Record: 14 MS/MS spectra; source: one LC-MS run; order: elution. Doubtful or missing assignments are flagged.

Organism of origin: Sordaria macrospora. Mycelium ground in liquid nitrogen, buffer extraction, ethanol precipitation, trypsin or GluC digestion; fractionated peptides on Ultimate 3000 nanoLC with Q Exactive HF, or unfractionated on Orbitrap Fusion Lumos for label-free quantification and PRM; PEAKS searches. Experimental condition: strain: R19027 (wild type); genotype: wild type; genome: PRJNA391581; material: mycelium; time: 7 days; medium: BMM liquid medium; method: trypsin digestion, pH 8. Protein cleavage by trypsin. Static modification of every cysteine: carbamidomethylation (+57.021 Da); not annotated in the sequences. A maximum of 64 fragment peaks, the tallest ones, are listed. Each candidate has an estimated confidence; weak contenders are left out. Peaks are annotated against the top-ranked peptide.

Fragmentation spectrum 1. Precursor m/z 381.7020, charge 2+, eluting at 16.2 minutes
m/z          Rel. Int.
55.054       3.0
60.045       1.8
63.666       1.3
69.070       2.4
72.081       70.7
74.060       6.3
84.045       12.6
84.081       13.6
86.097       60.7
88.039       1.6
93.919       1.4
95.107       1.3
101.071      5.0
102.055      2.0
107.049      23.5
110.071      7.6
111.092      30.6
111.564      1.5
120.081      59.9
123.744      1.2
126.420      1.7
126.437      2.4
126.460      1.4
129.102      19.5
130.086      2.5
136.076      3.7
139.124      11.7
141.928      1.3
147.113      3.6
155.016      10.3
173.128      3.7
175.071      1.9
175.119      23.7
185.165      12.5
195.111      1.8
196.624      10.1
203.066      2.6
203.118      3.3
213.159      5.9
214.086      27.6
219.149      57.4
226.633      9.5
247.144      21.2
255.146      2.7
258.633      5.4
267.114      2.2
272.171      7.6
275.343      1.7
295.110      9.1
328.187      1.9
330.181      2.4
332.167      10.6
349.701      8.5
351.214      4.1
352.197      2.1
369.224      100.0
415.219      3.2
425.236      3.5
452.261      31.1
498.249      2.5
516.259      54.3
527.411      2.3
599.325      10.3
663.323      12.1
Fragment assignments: -
Matches: no peptide assigned
Precursor neutral mass: 761.389 Da

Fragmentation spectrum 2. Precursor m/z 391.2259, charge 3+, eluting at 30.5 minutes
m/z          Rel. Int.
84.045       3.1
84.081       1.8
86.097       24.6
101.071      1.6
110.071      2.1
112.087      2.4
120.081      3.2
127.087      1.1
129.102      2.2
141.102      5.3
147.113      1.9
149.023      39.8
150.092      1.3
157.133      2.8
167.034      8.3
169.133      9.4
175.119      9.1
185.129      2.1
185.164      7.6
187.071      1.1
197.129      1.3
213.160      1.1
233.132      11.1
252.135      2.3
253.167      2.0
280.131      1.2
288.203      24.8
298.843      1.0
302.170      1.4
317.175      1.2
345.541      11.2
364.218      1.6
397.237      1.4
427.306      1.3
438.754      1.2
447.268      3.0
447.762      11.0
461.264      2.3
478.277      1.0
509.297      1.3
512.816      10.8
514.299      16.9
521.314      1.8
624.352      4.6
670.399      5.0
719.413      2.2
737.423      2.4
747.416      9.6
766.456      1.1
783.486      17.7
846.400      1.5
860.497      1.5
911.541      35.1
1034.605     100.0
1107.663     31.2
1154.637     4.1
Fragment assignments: -
Matches: no confident match
Precursor neutral mass: 1170.656 Da

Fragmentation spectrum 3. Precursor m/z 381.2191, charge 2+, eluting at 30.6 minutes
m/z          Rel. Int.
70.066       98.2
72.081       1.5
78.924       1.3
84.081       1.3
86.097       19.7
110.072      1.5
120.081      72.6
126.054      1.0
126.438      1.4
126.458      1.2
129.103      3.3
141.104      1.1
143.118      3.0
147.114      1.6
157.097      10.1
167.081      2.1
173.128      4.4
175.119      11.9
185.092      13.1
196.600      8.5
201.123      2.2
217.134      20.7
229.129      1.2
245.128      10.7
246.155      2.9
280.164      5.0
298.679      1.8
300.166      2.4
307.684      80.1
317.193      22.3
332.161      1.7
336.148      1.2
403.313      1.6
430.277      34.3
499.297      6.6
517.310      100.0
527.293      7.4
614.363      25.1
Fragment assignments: -
Matches: unidentified
Precursor neutral mass: 760.424 Da

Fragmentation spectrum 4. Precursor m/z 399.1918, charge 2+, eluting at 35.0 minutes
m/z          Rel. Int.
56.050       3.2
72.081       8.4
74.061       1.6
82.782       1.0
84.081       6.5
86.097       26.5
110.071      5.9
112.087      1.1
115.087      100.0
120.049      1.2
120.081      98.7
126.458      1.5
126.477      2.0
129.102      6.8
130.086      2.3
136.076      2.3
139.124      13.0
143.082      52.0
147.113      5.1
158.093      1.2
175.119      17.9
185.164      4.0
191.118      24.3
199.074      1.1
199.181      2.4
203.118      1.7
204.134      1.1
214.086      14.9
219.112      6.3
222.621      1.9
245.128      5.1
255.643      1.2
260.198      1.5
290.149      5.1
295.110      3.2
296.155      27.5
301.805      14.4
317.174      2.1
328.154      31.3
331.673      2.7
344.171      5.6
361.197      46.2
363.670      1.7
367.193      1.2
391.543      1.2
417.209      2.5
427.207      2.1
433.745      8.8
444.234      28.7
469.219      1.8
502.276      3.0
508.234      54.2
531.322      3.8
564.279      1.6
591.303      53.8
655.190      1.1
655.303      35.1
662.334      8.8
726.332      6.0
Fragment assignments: -
Matches: none found
Precursor neutral mass: 796.369 Da

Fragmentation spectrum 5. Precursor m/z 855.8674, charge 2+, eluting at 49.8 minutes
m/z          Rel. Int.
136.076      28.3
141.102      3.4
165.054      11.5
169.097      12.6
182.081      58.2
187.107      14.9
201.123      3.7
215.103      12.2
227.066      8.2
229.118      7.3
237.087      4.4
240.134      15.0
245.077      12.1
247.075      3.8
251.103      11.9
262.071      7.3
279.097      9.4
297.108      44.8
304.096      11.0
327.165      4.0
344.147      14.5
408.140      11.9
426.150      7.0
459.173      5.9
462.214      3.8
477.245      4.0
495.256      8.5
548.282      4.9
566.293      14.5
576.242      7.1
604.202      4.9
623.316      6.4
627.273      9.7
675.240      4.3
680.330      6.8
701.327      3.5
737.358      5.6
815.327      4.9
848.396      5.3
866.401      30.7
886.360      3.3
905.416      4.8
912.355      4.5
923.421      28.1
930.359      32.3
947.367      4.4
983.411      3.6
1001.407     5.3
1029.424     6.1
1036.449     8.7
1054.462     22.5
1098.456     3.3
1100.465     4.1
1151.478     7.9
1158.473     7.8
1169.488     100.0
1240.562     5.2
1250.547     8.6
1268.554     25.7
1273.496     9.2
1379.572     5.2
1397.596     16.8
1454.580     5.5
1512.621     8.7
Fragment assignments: -
Matches: unknown
Precursor neutral mass: 1709.720 Da

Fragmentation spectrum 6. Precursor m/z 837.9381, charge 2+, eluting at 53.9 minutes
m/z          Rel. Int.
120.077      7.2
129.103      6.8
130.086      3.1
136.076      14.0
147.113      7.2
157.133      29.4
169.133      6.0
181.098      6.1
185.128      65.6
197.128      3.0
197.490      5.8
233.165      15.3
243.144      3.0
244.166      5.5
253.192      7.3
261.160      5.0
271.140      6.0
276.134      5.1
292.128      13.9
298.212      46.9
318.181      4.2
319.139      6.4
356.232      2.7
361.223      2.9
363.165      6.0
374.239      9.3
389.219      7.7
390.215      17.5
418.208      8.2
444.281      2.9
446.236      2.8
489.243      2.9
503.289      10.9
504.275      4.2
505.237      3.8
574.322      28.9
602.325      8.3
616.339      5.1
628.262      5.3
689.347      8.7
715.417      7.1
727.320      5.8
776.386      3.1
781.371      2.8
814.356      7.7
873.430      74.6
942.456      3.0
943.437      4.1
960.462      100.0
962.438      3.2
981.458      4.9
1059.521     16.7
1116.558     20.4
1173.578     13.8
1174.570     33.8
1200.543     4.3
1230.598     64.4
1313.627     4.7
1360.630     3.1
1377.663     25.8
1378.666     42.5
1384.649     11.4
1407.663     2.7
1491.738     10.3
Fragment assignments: -
Matches: none found
Precursor neutral mass: 1673.862 Da

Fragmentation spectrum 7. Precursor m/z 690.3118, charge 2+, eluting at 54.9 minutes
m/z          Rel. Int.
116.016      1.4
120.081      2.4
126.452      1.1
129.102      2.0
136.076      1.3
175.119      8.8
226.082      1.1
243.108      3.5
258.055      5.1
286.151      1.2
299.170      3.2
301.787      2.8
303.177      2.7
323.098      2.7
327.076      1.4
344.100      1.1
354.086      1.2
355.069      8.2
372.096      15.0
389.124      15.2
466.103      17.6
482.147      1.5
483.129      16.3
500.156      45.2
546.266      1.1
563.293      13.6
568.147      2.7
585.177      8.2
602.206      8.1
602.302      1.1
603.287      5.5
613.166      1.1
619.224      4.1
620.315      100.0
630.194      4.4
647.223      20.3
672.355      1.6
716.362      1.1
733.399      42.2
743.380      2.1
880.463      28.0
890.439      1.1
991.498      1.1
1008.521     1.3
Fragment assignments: -
Matches: no peptide assigned
Precursor neutral mass: 1378.609 Da

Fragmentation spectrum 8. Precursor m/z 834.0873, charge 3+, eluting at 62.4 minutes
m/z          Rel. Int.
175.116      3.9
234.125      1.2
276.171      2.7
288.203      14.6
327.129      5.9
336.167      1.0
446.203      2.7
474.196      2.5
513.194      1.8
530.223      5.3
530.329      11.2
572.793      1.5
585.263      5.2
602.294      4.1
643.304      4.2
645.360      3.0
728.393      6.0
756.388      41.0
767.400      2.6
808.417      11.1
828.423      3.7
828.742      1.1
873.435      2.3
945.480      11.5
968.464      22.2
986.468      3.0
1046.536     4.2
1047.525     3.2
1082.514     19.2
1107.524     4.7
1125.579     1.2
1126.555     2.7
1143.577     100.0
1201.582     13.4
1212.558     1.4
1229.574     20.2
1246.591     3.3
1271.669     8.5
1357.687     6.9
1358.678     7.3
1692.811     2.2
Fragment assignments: -
Matches: no confident match
Precursor neutral mass: 2499.240 Da

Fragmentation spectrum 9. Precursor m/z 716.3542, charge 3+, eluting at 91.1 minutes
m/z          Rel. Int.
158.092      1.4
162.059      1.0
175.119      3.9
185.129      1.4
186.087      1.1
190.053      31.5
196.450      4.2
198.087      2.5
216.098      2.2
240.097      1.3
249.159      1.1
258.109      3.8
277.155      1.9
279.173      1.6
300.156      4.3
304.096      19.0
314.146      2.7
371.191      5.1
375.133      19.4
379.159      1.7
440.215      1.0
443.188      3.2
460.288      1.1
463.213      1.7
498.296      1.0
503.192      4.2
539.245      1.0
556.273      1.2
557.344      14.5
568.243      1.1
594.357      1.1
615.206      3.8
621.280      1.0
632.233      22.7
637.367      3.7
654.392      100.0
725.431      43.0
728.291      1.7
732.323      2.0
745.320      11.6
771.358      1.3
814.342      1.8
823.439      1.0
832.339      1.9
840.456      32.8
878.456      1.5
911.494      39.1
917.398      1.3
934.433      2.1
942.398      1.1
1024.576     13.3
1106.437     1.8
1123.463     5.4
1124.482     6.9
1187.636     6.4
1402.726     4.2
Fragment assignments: -
Matches: unidentified
Precursor neutral mass: 2146.041 Da

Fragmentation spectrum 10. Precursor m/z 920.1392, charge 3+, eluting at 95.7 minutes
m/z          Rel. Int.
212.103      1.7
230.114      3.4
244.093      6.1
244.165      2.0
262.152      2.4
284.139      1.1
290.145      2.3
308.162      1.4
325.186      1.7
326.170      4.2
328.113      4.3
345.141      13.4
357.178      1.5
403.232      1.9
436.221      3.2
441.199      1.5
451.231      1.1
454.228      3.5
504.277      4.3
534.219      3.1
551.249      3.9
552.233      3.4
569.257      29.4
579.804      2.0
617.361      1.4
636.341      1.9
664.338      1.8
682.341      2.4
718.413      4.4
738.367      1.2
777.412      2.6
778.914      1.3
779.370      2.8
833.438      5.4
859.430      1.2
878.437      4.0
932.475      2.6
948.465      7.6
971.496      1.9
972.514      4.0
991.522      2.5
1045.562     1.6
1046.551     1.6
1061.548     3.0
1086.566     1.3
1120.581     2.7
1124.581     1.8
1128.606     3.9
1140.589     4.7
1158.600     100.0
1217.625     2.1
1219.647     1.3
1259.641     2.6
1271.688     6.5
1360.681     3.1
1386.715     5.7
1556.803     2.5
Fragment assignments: -
Matches: not identified
Precursor neutral mass: 2757.396 Da

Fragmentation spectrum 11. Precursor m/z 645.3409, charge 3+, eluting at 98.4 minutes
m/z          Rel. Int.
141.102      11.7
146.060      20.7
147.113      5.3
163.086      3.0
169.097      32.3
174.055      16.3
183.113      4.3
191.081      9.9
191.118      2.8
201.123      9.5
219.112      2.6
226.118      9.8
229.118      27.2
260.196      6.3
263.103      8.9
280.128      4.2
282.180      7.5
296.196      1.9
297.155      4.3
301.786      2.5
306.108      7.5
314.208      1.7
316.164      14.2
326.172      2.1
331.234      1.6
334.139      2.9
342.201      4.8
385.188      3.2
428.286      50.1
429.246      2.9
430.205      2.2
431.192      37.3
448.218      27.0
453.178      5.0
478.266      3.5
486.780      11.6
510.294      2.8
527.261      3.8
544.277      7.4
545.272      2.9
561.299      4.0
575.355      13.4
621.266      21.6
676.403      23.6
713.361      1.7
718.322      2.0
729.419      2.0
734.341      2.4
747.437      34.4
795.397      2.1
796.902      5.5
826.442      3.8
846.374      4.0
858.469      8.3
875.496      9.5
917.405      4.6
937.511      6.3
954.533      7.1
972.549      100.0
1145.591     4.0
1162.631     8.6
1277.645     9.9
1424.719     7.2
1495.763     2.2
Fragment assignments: -
Matches: unknown
Precursor neutral mass: 1933.001 Da

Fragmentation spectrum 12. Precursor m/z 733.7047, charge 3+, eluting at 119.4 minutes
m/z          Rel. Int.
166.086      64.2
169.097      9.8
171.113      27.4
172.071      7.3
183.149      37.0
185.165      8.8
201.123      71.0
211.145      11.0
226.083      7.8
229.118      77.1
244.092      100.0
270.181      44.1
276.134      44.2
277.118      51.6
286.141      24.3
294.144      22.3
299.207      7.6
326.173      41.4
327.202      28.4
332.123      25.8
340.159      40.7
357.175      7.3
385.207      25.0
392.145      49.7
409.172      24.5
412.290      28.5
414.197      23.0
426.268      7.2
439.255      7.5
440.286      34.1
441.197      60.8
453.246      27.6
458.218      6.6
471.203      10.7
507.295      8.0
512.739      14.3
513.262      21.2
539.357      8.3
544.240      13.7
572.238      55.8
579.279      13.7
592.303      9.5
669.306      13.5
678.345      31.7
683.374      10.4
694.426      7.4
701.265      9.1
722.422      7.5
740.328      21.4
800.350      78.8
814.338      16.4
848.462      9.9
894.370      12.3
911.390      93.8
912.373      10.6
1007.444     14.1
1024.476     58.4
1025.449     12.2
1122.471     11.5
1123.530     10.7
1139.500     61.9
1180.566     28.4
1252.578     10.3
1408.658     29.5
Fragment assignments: -
Matches: unassigned
Precursor neutral mass: 2198.092 Da

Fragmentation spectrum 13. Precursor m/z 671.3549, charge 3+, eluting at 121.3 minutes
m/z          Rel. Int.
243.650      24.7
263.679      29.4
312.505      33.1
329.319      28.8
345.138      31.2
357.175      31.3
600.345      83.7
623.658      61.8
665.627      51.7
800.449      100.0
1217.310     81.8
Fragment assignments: -
Matches: no peptide assigned
Precursor neutral mass: 2011.043 Da

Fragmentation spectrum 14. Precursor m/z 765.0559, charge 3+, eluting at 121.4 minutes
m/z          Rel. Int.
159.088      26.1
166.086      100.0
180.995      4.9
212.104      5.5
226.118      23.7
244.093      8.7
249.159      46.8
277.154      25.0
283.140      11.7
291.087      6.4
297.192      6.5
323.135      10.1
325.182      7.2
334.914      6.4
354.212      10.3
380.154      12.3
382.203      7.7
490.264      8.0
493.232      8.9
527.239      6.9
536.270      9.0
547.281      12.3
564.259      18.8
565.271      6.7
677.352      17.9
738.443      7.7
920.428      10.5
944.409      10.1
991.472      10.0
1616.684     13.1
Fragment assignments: -
Matches: no peptide assigned
Precursor neutral mass: 2292.146 Da